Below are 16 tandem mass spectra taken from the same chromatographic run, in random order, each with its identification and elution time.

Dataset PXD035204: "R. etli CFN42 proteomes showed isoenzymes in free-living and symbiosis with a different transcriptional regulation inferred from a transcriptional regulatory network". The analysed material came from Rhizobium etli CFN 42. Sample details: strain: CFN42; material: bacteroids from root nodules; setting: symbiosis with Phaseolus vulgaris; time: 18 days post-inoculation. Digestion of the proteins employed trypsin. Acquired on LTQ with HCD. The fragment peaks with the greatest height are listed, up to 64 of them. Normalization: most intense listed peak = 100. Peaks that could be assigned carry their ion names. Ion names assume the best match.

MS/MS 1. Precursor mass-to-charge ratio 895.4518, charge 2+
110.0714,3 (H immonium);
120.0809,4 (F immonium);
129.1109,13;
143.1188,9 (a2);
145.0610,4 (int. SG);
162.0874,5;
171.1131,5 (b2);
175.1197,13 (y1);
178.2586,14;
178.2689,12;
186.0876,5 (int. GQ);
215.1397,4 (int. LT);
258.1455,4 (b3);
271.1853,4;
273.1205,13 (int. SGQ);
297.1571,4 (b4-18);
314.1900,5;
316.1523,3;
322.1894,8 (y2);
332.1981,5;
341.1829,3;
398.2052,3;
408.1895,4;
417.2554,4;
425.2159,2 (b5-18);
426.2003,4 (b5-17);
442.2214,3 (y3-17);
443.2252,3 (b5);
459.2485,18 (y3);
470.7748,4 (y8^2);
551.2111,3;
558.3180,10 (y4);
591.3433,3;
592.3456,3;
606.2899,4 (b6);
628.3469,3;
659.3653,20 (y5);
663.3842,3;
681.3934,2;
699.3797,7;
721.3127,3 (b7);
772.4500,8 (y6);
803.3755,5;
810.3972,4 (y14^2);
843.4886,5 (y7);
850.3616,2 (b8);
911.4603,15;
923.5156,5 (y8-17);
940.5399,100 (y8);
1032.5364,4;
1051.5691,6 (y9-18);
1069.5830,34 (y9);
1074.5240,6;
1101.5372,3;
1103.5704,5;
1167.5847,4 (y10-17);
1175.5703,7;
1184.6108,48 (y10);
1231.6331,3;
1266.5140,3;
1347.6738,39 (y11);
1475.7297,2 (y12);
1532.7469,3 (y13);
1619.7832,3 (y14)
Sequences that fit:
1. GLSGQYDEPALTVHFR: 99%
RT (min): 111.0

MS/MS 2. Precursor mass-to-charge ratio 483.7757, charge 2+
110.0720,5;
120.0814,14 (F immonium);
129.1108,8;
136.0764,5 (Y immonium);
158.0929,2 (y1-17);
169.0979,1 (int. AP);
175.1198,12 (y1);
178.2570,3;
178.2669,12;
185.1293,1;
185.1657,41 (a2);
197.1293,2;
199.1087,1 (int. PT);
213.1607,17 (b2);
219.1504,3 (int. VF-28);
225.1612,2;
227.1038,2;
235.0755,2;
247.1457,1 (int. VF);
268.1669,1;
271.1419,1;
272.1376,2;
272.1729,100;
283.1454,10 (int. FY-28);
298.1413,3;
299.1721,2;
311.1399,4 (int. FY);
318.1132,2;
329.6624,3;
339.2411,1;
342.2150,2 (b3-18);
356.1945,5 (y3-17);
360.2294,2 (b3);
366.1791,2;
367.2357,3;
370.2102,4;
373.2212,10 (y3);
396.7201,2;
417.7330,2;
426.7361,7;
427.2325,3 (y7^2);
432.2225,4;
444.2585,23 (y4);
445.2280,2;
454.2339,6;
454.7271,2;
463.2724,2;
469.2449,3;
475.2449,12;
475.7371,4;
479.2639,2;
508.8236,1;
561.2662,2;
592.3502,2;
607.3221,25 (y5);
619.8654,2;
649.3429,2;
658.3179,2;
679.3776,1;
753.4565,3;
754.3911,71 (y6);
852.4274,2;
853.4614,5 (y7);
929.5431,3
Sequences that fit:
1. LVFYAPTR: 99%
RT (min): 93.8

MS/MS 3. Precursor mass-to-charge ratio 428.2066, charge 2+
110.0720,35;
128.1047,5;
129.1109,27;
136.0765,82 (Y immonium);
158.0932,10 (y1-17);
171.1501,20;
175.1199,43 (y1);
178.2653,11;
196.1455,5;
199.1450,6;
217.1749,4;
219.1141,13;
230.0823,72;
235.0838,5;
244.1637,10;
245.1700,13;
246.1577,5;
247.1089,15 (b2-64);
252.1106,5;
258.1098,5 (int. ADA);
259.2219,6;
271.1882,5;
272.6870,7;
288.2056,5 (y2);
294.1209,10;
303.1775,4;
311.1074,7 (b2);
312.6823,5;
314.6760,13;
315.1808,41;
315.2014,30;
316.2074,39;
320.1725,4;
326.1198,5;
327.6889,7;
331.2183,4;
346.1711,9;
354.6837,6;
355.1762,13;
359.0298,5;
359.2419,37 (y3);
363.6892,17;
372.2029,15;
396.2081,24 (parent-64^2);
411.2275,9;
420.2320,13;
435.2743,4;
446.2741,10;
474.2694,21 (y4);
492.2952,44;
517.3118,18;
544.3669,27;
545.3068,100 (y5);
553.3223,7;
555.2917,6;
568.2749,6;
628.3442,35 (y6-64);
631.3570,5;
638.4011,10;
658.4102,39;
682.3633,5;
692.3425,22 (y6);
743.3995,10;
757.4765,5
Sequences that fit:
1. YM(ox)ADALR: 99%
RT (min): 41.1

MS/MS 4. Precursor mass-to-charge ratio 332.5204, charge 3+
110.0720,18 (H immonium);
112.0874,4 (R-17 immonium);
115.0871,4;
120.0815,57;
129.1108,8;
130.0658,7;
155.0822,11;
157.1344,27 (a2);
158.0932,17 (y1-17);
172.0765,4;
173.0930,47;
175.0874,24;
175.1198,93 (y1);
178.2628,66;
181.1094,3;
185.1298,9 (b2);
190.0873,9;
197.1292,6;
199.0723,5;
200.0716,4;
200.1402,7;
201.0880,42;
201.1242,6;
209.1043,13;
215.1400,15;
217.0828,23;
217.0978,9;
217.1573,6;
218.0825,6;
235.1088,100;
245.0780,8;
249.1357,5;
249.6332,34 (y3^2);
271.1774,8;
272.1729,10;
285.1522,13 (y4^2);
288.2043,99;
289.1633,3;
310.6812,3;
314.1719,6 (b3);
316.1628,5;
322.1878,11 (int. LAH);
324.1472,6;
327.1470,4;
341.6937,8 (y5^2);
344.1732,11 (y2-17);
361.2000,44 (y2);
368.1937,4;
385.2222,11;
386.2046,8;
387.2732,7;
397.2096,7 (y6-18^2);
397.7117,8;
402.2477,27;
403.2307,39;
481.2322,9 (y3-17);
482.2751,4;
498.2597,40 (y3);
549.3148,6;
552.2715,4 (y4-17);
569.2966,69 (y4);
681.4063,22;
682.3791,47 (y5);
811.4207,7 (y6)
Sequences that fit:
1. IAELAHWR: 99%
RT (min): 65.5

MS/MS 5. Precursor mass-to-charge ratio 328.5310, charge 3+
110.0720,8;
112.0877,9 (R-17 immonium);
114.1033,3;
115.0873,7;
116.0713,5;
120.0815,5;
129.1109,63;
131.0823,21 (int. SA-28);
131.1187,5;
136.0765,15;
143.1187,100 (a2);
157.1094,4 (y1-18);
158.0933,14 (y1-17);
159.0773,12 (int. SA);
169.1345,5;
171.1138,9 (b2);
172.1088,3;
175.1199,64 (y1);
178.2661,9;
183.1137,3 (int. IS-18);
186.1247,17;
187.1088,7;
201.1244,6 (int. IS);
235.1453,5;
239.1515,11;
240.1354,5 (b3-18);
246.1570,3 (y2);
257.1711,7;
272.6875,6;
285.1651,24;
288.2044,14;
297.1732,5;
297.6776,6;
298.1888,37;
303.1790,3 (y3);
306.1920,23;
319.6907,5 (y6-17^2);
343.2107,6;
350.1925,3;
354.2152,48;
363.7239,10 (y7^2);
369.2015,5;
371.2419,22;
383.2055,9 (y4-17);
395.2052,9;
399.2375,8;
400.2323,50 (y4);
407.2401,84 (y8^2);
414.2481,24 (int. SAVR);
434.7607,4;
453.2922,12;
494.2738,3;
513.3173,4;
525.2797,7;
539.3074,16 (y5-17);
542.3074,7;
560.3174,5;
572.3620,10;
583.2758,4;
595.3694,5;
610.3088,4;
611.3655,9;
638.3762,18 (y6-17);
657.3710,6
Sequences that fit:
1. GISAVRPGAR: 99%
RT (min): 34.5

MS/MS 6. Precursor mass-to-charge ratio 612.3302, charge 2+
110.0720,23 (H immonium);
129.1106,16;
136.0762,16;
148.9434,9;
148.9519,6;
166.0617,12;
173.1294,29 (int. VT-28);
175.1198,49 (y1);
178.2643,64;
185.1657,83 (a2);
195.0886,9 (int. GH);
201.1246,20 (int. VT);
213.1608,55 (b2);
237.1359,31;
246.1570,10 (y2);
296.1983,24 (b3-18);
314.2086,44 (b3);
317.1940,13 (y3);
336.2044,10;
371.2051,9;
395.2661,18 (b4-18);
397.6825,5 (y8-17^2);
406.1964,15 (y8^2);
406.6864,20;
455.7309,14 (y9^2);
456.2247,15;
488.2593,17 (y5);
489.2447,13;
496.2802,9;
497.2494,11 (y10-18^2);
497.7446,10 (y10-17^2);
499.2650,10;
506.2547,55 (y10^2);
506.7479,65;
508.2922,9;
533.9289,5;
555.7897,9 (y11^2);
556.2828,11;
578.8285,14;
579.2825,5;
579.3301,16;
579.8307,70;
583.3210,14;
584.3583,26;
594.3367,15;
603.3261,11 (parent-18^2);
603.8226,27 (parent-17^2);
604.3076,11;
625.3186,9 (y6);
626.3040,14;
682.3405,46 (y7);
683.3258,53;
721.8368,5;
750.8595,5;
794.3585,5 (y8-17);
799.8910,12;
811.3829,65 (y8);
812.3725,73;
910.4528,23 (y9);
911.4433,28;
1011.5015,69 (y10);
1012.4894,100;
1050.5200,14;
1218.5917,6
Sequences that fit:
1. LVTVEGHGNAAR: 99%
RT (min): 35.9

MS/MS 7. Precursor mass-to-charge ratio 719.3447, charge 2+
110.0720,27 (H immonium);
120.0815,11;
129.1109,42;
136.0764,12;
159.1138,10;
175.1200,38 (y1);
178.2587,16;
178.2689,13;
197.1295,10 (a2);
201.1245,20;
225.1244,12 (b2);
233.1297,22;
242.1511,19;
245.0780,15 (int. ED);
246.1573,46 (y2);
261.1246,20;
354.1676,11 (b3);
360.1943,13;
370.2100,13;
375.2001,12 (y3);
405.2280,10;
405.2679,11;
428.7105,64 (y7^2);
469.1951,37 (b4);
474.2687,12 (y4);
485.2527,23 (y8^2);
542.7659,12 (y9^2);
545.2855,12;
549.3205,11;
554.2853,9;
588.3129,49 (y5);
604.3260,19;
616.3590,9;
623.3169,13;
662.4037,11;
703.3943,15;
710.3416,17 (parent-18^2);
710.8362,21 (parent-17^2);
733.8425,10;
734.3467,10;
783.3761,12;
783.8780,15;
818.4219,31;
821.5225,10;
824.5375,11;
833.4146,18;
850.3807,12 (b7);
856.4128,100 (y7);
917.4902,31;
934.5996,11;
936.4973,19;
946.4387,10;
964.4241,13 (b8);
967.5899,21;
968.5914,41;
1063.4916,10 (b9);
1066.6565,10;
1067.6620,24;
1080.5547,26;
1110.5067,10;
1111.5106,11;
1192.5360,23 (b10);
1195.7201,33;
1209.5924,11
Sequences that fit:
1. (pyro)-QLEDIHMNVEAR: 99%
RT (min): 119.4

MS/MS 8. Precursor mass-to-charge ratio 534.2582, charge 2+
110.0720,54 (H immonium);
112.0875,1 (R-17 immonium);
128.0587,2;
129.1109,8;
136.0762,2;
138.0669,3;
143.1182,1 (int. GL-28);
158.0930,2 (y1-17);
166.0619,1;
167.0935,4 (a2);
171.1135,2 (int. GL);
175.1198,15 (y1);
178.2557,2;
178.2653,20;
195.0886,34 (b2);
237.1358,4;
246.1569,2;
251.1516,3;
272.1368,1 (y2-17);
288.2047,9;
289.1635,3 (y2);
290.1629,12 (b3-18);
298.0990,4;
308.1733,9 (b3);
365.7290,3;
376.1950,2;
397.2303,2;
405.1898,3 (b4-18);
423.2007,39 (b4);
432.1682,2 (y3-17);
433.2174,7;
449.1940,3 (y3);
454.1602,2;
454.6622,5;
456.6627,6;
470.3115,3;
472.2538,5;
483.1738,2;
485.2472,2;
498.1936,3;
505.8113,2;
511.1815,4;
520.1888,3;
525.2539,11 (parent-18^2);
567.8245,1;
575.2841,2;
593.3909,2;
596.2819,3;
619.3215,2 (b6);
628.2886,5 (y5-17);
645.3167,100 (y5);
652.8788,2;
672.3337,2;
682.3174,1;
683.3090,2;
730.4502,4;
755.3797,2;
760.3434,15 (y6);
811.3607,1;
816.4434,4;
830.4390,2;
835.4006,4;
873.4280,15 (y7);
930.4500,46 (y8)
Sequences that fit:
1. HGLDPVC(cam)NR: 99%
RT (min): 36.7

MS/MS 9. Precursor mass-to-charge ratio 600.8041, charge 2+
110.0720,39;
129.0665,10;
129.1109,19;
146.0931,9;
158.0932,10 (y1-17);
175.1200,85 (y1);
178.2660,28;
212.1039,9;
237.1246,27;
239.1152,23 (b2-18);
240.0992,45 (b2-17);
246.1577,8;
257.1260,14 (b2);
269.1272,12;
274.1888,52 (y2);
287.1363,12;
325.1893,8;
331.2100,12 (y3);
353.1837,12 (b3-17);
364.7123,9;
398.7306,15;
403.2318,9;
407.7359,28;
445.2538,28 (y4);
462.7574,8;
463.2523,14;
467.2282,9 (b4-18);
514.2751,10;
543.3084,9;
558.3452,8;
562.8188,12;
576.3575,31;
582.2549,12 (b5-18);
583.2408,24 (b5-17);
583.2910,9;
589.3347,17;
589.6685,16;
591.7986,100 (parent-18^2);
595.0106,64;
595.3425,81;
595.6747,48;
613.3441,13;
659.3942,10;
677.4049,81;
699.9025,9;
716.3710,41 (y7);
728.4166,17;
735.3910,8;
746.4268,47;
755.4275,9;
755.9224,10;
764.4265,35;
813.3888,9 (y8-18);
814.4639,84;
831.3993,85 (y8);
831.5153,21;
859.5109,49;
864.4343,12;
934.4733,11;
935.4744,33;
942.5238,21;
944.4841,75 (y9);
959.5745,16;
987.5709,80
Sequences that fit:
1. QQLDDGVNGVR: 99%
RT (min): 52.3

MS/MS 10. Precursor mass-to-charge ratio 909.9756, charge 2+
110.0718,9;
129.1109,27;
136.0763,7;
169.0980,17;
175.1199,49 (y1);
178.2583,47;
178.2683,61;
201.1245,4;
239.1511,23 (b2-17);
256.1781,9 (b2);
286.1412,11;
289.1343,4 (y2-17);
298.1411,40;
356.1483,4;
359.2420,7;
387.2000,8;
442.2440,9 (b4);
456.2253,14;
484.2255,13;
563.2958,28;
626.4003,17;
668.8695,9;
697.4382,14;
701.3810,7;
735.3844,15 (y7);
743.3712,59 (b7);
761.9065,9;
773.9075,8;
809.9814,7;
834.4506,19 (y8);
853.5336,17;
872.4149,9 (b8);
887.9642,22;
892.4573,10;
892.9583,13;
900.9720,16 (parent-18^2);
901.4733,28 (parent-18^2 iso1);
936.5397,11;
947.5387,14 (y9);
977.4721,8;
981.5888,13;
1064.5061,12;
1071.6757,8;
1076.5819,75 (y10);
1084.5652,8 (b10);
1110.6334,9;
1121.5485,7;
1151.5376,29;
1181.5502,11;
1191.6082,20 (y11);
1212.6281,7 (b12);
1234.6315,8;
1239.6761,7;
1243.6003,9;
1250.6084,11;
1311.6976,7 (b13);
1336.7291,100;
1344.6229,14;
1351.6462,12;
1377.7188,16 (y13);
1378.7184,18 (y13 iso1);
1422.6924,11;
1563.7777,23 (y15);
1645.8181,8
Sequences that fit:
1. VRGESVDEIVGAVTTMR: 99%
RT (min): 128.4

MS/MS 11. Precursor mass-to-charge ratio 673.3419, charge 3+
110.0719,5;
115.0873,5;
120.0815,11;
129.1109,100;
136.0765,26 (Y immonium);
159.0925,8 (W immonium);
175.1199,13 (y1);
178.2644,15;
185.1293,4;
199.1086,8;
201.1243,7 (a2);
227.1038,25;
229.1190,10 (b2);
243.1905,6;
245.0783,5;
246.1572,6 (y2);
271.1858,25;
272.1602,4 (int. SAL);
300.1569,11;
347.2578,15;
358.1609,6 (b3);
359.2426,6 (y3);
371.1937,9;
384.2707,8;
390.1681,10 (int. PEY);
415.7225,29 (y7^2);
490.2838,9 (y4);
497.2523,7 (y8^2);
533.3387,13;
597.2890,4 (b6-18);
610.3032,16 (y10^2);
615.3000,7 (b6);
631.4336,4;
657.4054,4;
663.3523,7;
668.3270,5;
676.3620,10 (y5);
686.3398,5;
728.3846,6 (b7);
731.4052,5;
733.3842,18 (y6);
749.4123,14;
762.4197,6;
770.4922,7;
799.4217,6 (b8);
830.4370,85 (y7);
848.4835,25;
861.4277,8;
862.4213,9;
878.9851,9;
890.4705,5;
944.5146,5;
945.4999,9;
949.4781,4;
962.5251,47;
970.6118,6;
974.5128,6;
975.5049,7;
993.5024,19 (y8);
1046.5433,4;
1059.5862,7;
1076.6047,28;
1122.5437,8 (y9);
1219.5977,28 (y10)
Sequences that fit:
1. LDEVSALAPEYPGWMLAR: 99%
RT (min): 171.2

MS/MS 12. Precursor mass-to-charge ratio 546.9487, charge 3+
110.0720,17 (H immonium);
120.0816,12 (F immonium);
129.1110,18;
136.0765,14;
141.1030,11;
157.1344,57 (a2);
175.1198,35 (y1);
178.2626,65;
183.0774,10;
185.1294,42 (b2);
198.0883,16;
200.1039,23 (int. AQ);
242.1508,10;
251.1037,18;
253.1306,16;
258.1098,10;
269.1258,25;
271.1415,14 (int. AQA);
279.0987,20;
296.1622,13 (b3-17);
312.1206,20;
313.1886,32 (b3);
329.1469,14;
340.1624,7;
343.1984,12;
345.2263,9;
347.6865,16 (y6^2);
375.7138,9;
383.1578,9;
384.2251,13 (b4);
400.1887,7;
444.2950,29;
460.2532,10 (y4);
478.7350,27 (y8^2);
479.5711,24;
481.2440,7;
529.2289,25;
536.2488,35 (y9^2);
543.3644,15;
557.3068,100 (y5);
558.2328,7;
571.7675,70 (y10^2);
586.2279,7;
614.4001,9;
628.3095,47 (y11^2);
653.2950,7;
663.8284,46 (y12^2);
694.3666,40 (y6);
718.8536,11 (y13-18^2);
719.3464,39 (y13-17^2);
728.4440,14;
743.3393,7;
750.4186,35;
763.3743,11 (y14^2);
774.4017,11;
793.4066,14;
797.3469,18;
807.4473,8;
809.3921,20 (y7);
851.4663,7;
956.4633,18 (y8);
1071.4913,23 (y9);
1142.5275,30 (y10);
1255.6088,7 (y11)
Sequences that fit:
1. LAQALADFDHPGLDR: 99%
Apparently also in the isolation window: THGEDLSGLNAVVIGR, 3+, precursor 546.63. Ions: y3 345.2263, y4 444.2950, y5 543.3644, y6 614.4001, b6 653.2950, y7 728.4440, b8 797.3469
RT (min): 106.6

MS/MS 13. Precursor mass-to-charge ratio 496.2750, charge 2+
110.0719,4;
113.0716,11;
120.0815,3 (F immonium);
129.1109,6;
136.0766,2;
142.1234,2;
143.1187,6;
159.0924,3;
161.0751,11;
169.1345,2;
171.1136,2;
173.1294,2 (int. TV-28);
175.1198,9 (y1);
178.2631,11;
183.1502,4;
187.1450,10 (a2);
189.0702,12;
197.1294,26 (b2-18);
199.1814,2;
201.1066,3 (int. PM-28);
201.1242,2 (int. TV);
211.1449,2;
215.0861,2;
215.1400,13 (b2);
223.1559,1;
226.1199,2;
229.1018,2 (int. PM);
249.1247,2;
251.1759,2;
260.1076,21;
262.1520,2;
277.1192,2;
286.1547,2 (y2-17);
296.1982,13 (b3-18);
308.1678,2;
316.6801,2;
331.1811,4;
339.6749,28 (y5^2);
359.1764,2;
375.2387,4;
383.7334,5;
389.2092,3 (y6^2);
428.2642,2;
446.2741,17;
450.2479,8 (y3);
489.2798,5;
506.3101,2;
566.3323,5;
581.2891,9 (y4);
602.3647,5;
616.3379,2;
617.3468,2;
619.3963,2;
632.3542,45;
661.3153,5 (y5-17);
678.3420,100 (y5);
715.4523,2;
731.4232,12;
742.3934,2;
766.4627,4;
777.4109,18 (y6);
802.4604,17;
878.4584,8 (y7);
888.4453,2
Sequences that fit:
1. LTVPMFQR: 99%
Apparently also in the isolation window: GMAVWALSR, 2+, precursor 495.77. Ions: b2 189.0702, b3 260.1076, y2 262.1520, b4 359.1764, y3 375.2387, y4 446.2741, y5 632.3542, y6 731.4232, y7 802.4604
RT (min): 110.5

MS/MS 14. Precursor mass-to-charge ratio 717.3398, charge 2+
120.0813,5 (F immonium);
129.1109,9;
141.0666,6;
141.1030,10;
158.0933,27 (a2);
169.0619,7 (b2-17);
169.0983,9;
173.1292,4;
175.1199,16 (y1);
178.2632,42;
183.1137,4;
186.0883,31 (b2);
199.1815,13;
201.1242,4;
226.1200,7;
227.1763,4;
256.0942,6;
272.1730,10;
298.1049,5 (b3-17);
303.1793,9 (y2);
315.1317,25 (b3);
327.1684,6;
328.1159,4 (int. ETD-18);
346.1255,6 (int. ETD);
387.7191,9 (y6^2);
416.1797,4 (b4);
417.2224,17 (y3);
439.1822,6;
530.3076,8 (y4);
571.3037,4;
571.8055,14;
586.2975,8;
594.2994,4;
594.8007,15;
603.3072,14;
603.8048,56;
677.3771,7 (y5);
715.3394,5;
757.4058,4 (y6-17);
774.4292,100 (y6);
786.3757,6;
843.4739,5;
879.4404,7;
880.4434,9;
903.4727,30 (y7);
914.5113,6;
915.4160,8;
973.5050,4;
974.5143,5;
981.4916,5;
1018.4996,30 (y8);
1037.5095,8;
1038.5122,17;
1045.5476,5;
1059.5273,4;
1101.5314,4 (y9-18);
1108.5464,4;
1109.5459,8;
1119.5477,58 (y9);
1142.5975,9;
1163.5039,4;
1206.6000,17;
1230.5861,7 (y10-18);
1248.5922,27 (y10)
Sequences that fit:
1. NAETDEPFLNQR: 99%
RT (min): 80.1

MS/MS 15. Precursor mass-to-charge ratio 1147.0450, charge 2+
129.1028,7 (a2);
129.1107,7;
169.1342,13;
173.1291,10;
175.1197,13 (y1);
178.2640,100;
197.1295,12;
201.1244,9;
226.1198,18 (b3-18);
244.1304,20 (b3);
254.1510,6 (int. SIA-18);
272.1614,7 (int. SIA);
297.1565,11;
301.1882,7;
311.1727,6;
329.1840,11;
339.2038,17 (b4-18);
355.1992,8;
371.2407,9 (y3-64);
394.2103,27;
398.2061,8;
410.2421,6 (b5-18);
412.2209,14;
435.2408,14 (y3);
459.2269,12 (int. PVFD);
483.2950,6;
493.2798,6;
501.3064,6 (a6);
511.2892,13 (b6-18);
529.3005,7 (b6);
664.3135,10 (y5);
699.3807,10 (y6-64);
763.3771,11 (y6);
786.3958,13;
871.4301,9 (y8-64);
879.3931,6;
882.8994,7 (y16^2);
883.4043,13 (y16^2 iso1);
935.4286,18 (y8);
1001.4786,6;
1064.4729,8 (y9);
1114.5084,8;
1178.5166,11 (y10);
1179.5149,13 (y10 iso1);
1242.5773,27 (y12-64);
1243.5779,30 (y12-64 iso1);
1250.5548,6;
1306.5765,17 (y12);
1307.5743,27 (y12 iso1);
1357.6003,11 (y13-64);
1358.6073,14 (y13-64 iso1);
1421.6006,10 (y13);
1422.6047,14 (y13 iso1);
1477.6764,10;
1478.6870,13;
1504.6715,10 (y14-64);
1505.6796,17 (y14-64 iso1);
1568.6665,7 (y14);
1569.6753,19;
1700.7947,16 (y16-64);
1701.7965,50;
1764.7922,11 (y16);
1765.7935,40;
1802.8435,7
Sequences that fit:
1. GVSIATPVFDGANEGDVNDM(ox)LR: 99%
RT (min): 141.4

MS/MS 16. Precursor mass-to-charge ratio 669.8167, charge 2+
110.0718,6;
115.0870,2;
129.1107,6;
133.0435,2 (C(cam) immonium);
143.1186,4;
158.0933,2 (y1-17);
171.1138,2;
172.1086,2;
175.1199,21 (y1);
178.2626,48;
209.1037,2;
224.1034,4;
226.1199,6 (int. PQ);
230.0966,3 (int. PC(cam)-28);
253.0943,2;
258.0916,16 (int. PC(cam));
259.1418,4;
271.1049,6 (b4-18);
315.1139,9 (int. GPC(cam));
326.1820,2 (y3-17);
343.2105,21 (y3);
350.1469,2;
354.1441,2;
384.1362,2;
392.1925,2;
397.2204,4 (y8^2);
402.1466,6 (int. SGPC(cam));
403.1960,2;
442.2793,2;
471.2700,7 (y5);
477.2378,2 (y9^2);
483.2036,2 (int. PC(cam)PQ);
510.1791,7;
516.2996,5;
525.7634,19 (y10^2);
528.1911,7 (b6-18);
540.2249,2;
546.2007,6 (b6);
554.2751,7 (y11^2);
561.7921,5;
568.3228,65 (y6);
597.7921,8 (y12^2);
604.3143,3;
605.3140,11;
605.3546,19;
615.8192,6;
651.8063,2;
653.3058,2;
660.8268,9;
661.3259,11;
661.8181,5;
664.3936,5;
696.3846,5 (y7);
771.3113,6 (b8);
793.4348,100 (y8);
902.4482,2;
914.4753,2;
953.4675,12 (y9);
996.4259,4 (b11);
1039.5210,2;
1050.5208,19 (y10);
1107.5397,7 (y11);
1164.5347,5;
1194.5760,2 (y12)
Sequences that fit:
1. GSSGPC(cam)PQPGAPAR: 99%
RT (min): 36.7